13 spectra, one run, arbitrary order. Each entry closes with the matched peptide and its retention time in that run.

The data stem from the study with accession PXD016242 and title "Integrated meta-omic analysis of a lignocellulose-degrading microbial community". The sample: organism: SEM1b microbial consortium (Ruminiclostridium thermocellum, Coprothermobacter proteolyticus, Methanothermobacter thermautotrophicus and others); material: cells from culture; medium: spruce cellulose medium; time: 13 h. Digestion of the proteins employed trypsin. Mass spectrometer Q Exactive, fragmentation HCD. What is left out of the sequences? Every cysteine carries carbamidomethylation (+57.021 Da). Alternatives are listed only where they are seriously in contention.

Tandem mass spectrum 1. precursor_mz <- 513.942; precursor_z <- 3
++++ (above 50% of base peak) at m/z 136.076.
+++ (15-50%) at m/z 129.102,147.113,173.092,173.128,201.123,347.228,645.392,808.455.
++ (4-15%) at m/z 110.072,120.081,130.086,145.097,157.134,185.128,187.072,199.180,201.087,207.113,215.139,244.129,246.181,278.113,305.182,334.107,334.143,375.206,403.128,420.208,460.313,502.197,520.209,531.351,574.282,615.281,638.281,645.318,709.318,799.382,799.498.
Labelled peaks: y1-H2O = 129.102; y1-NH3 = 130.086; imm Y = 136.076; y1 = 147.113; AL-CO internal = 157.134; TV-CO internal = 173.128; AL internal = 185.128; b2 = 187.072; TV internal = 201.123; LT internal = 215.139; y2 = 246.181; YN internal = 278.113; b3 = 334.107; M(ox)SV internal = 334.143; y3 = 347.228; b4-H2O = 403.128; y4 = 460.313; b5-H2O = 502.197; b5 = 520.209; y5 = 531.351; b6-H2O = 615.281; y6 = 645.392; y7 = 808.455
Rank 1: GEM(ox)SVIVYNALTVK (prob. 0.99)
Likely co-fragmented peptide: TAAYLLAEAAM(ox)DTGK (3+, m/z 514.59): b2 = 173.092; b3 = 244.129; y3 = 305.182; y4 = 420.208; y6 = 638.281; y7 = 709.318
Retention time: 30.2 min

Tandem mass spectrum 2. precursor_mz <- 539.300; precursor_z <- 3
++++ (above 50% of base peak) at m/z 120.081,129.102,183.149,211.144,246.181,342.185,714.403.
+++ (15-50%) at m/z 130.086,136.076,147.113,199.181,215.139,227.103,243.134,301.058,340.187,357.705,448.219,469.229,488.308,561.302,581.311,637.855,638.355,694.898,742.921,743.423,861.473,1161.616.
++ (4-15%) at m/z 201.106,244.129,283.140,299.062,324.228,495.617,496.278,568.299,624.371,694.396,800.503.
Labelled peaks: imm F = 120.081; y1-H2O = 129.102; y1-NH3 = 130.086; y1 = 147.113; PL-CO internal = 183.149; a2 = 201.106; PL internal = 211.144; EL-CO internal = 215.139; PE internal = 227.103; EL internal = 243.134; DK internal = 244.129; y2 = 246.181; PLI internal = 324.228; PEL internal = 340.187; b3 = 342.185; y6^2 = 357.705; GDKF internal = 448.219; PELE internal = 469.229; y4 = 488.308; y13^3 = 495.617; PLIGD internal = 496.278; PELEV internal = 568.299; y10^2 = 581.311; PLIGDK internal = 624.371; y11^2 = 637.855; y11^2 isotope = 638.355; y12^2 = 694.396; y12^2 isotope = 694.898; y6 = 714.403; y13^2 = 742.921; y13^2 isotope = 743.423; y7 = 861.473; y10 = 1161.616
Rank 1: MPLIGDKFPELEVK (prob. 0.99)
Retention time: 36.5 min

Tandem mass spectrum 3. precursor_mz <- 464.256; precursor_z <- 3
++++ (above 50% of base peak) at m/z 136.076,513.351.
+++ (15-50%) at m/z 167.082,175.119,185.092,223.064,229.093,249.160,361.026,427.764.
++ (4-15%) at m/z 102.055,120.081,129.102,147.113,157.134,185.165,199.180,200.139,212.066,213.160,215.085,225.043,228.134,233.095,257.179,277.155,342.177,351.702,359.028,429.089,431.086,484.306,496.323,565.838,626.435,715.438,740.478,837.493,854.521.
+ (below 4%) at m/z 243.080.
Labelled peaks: a1 = 102.055; imm Y = 136.076; y1 = 175.119; y3-NH3^2 = 200.139; LN internal = 228.134; NN internal = 229.093; a2 = 233.095; b2-H2O = 243.080; YL-CO internal = 249.160; y4^2 = 257.179; YL internal = 277.155; LNN internal = 342.177; y7^2 = 427.764; y8^2 = 484.306; y4-NH3 = 496.323; y4 = 513.351; y9^2 = 565.838; y5 = 626.435; y6 = 740.478; y7-NH3 = 837.493; y7 = 854.521
Rank 1: EMYLNNIPLKR (prob. 0.99)
Retention time: 21.6 min

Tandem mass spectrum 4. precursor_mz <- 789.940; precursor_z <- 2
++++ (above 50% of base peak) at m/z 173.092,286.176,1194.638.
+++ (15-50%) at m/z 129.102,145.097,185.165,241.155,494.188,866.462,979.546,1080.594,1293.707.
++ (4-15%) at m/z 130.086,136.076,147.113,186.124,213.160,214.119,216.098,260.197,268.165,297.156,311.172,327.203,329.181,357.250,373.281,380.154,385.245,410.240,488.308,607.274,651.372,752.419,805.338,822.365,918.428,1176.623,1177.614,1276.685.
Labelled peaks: y1-H2O = 129.102; y1-NH3 = 130.086; imm Y = 136.076; a2 = 145.097; y1 = 147.113; b2 = 173.092; LV-CO internal = 185.165; VN-CO internal = 186.124; LV internal = 213.160; VN internal = 214.119; NT internal = 216.098; y2 = 260.197; b3-H2O = 268.165; b3 = 286.176; NTI-H2O internal = 311.172; LVN internal = 327.203; NTI internal = 329.181; a4 = 357.250; y3 = 373.281; b4 = 385.245; y4 = 488.308; NTYD internal = 494.188; y5 = 651.372; y6 = 752.419; y7 = 866.462; y8 = 979.546; y9 = 1080.594; y10-H2O = 1176.623; y10-NH3 = 1177.614; y10 = 1194.638; y11-NH3 = 1276.685; y11 = 1293.707
Rank 1: TALVNTINTYDILK (prob. 0.99)
Retention time: 39.2 min

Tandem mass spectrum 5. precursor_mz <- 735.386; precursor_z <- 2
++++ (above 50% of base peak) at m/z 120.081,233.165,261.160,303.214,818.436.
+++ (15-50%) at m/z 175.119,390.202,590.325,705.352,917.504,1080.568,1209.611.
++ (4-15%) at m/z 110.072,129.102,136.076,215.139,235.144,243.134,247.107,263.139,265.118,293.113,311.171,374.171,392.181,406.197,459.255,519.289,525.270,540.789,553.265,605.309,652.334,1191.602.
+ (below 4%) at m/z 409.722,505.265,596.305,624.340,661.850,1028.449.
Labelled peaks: imm F = 120.081; imm Y = 136.076; y1 = 175.119; LE-CO internal = 215.139; a2 = 233.165; YV-CO internal = 235.144; LE internal = 243.134; b2 = 261.160; YV internal = 263.139; EY-CO internal = 265.118; EY internal = 293.113; y2 = 303.214; EYV-H2O internal = 374.171; b3 = 390.202; EYV internal = 392.181; LEY internal = 406.197; y7^2 = 409.722; y8^2 = 459.255; LEYV internal = 505.265; y4 = 519.289; a4 = 525.270; y9^2 = 540.789; b4 = 553.265; y5 = 590.325; y10-H2O^2 = 596.305; y10^2 = 605.309; a5 = 624.340; b5 = 652.334; y11^2 = 661.850; y6 = 705.352; y7 = 818.436; y8 = 917.504; y9 = 1080.568; y10-H2O = 1191.602; y10 = 1209.611
Rank 1: FLEYVIDATDKR (prob. 0.99)
Retention time: 28.1 min

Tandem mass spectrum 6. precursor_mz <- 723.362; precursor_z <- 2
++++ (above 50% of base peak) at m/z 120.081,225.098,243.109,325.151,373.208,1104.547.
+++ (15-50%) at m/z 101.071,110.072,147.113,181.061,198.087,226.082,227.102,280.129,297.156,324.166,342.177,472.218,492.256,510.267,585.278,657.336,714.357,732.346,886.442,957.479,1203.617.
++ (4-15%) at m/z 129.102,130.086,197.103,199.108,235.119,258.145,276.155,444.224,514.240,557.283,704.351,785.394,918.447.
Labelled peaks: a1 = 101.071; imm H = 110.072; imm F = 120.081; y1-H2O = 129.102; y1-NH3 = 130.086; y1 = 147.113; PE-CO internal = 199.108; b2-H2O = 225.098; b2-NH3 = 226.082; PE internal = 227.102; HP internal = 235.119; b2 = 243.109; y2-H2O = 258.145; y2 = 276.155; b3-H2O = 324.166; b3-NH3 = 325.151; b3 = 342.177; y3 = 373.208; b4-NH3 = 472.218; y4-H2O = 492.256; y4 = 510.267; TQFH internal = 514.240; y5 = 657.336; prec-H2O^2 = 714.357; y6 = 785.394; y7 = 886.442; b8-H2O = 918.447; y8 = 957.479; y9 = 1104.547; y10 = 1203.617
Rank 1: QNVFATQFHPEK (prob. 0.99)
Retention time: 17.0 min

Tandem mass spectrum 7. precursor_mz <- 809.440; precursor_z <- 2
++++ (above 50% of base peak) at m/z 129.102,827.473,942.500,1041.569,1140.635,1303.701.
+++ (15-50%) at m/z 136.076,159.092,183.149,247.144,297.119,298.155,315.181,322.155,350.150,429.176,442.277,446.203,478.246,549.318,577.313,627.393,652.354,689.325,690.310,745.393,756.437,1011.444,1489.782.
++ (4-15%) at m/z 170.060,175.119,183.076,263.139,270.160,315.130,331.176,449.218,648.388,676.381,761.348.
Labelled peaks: imm Y = 136.076; imm W = 159.092; y1 = 175.119; YV internal = 263.139; b2-NH3 = 298.155; b2 = 315.181; WY-CO internal = 322.155; WY internal = 350.150; y4 = 442.277; WYV internal = 449.218; b3 = 478.246; a4 = 549.318; b4 = 577.313; y6 = 627.393; a5 = 648.388; y12^2 = 652.354; b5 = 676.381; y13^2 = 745.393; y7 = 756.437; y8 = 827.473; y9 = 942.500; y10 = 1041.569; y11 = 1140.635; y12 = 1303.701; y13 = 1489.782
Rank 1: KWYVVDAEGKPLGR (prob. 0.99)
Retention time: 17.5 min

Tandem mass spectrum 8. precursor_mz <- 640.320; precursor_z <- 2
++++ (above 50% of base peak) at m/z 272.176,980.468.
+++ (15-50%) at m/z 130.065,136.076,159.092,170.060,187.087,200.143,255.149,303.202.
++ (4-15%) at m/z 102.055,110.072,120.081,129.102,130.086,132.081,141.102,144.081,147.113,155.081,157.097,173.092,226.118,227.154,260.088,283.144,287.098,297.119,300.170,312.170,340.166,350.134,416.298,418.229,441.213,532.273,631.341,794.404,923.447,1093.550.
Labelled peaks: imm E = 102.055; y1-H2O = 129.102; y1-NH3 = 130.086; imm Y = 136.076; y1 = 147.113; GV internal = 157.097; imm W = 159.092; a2 = 272.176; NDG internal = 287.098; b2 = 300.170; y3 = 303.202; GEY internal = 350.134; y4 = 418.229; y5 = 532.273; y6 = 631.341; y7 = 794.404; y8 = 923.447; y9 = 980.468; y10 = 1093.550
Rank 1: WIGEYVNDGVK (prob. 0.99)
Retention time: 24.1 min

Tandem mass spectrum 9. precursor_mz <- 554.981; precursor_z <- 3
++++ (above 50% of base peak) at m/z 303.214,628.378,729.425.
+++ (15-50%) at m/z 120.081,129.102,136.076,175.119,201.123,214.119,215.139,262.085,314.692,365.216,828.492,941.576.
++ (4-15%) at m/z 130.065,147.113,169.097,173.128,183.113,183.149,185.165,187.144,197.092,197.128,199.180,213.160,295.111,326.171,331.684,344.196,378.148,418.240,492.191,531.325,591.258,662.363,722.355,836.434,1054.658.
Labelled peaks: imm F = 120.081; VT-CO internal = 173.128; y1 = 175.119; VT-H2O internal = 183.113; LV-CO internal = 185.165; TI-CO internal = 187.144; b2-NH3 = 197.092; TI-H2O internal = 197.128; VT internal = 201.123; LV internal = 213.160; b2 = 214.119; TI internal = 215.139; NM(ox) internal = 262.085; M(ox)F internal = 295.111; y2 = 303.214; y5^2 = 314.692; PID internal = 326.171; y6^2 = 365.216; y3 = 418.240; y4 = 531.325; b5-H2O = 591.258; y5 = 628.378; b6 = 722.355; y6 = 729.425; y7 = 828.492; y8 = 941.576; y9 = 1054.658
Rank 1: VNM(ox)FTILVTPIDKR (prob. 0.99)
Retention time: 30.6 min

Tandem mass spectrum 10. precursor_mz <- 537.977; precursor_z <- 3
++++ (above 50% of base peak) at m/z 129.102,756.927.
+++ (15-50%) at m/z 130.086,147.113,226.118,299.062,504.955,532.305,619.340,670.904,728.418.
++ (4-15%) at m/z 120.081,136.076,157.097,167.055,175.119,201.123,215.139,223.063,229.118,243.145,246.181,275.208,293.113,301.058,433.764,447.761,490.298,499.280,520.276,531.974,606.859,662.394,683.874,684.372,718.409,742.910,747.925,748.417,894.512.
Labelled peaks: a2 = 129.102; y1-NH3 = 130.086; y1 = 147.113; b2 = 157.097; VE-CO internal = 201.123; PQ internal = 226.118; VE internal = 229.118; NK internal = 243.145; y2 = 275.208; b8^2 = 447.761; y4 = 490.298; y13^3 = 504.955; prec-H2O^3 = 531.974; prec-NH3^3 = 532.305; y10^2 = 606.859; y5 = 619.340; y11-NH3^2 = 662.394; y11^2 = 670.904; y6 = 718.409; y12^2 = 728.418; y13-H2O^2 = 747.925; y13-NH3^2 = 748.417; y13^2 = 756.927; b8 = 894.512
Rank 1: VGDKRPQLVETNKK (prob. 0.99)
Retention time: 12.8 min

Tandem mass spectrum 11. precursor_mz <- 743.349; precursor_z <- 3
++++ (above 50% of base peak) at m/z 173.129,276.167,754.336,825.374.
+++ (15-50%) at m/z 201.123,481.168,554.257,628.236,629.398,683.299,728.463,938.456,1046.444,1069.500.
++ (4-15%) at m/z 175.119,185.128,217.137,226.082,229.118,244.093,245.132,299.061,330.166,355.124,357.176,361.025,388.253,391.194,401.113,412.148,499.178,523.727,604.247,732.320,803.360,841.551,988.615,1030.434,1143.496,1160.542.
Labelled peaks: a2 = 173.129; y1 = 175.119; LA internal = 185.128; b2 = 201.123; IM-CO internal = 217.137; NE-H2O internal = 226.082; NE internal = 244.093; IM internal = 245.132; y2 = 276.167; b3 = 330.166; NEI internal = 357.176; y3 = 391.194; y4 = 554.257; y5 = 683.299; b6 = 732.320; y6 = 754.336; b7 = 803.360; y7 = 825.374; y8 = 938.456; b9 = 1046.444; y9 = 1069.500
Rank 1: SIEECLANEIMLAAEYDTR (prob. 0.99)
Retention time: 60.3 min

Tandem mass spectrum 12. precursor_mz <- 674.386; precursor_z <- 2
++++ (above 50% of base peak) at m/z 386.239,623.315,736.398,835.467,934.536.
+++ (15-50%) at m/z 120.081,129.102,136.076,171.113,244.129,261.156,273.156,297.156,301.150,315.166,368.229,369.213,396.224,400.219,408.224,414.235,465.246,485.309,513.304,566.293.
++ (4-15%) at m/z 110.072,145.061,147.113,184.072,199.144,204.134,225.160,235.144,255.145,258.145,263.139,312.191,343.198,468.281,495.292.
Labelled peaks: imm F = 120.081; y1-H2O = 129.102; GS internal = 145.061; y1 = 147.113; b2 = 171.113; VV internal = 199.144; y2 = 204.134; y3-NH3 = 244.129; b3 = 258.145; y3 = 261.156; b4-H2O = 297.156; GSGV internal = 301.150; b4 = 315.166; SGVV internal = 343.198; a5 = 386.239; b5-H2O = 396.224; y4 = 408.224; b5 = 414.235; y5 = 465.246; a6 = 485.309; b6-H2O = 495.292; b6 = 513.304; y6 = 566.293; y7 = 623.315; y8 = 736.398; y9 = 835.467; y10 = 934.536
Rank 1: LGSGVVVLGTGFGGK (prob. 0.99)
Retention time: 31.3 min

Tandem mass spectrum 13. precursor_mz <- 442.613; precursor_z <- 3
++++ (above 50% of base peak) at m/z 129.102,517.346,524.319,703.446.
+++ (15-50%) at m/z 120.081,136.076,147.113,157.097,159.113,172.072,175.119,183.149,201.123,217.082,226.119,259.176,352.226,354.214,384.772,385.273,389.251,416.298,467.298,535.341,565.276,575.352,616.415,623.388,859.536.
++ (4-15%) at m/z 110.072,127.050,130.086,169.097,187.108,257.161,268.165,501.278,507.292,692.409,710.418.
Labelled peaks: b3-H2O^2 = 120.081; y1-H2O = 129.102; y1-NH3 = 130.086; y1 = 147.113; GV internal = 157.097; VS-CO internal = 159.113; b2-NH3 = 169.097; VS internal = 187.108; VT internal = 201.123; GAP internal = 226.119; b3 = 257.161; y4^2 = 259.176; PIG internal = 268.165; y6^2 = 352.226; b4 = 354.214; y3 = 416.298; b5 = 467.298; b6-NH3 = 507.292; y4 = 517.346; b6 = 524.319; y10^2 = 535.341; y5 = 616.415; b7 = 623.388; b8-H2O = 692.409; y6 = 703.446; b8 = 710.418; y8 = 859.536
Rank 1: KGAPIGVSVTLRK (prob. 0.99)
Retention time: 14.1 min